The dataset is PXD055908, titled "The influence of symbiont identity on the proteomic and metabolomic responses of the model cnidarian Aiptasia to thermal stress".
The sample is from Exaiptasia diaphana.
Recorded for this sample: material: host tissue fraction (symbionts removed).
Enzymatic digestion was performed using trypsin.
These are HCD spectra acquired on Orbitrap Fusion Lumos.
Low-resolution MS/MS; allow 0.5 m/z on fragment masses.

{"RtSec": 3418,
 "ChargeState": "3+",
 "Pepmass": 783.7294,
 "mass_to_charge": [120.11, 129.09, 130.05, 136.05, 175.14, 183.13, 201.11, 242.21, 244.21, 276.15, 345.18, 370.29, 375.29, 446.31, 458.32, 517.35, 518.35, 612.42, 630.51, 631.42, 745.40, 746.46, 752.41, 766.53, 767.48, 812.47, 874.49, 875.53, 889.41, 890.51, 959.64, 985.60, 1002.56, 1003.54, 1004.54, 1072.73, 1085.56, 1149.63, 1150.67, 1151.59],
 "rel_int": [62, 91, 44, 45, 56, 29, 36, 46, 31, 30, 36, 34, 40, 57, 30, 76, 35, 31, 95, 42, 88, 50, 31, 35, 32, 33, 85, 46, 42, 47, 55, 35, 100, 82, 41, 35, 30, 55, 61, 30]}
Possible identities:
  LKQLEAEFLQM(+15.99)QEDLAAAER, probability 99%
PTMs: oxidation on M11
Chemical formula: C101H165N27O35S
Calculated mass: 2348.1682 Da
Precursor error: -0.8 ppm
Intensity explained: 57%
Backbone bonds with an ion: 15 of 19
Species: Exaiptasia diaphana
Measured neutral mass: 2348.166 Da
Interpreted peaks:
| m/z | ion |
|---|---|
| 120.11 | immonium F |
| 175.14 | y1+ |
| 242.21 | b2+ |
| 370.29 | b3+ |
| 375.29 | y3+ |
| 446.31 | y4+ |
| 517.35 | y5+ |
| 518.35 | y5+ M+1 |
| 612.42 | b5+ |
| 630.51 | y6+ |
| 631.42 | y6+ M+1 |
| 745.40 | y7+ |
| 746.46 | y7+ M+1 |
| 812.47 | b7+ |
| 874.49 | y8+ |
| 875.53 | y8+ M+1 |
| 959.64 | b8+ |
| 1002.56 | y9+ |
| 1072.73 | b9+ |
| 1149.63 | y10+ |